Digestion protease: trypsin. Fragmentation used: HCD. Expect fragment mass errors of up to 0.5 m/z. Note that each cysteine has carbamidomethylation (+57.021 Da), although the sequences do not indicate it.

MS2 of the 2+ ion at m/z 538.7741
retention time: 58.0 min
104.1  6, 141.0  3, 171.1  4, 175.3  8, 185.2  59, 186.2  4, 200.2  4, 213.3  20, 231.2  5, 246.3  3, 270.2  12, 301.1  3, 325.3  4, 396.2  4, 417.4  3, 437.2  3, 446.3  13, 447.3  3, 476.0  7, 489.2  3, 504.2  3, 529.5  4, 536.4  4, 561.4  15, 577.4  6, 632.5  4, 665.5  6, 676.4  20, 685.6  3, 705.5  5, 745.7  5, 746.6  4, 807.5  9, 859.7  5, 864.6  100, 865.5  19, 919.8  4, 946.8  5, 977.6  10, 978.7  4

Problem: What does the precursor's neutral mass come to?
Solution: Computed: 1075.534 Da. Method: (m/z − 1.00728) × 2.

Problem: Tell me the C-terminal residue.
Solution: Arginine (R).

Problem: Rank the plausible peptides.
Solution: VLGMDDASIR - 0.99

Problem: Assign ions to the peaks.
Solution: 104.1: M immonium; 175.3: y1; 185.2: a2; 213.3: b2; 270.2: b3; 446.3: y4; 447.3: y4 isotope; 561.4: y5; 676.4: y6; 807.5: y7; 864.6: y8; 865.5: y8 isotope; 977.6: y9; 978.7: y9 isotope

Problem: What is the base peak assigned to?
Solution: The ion observed at m/z 864.6 is y8. It represents the last 8 residues (GMDDASIR), charge 1+.

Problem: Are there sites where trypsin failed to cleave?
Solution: None present.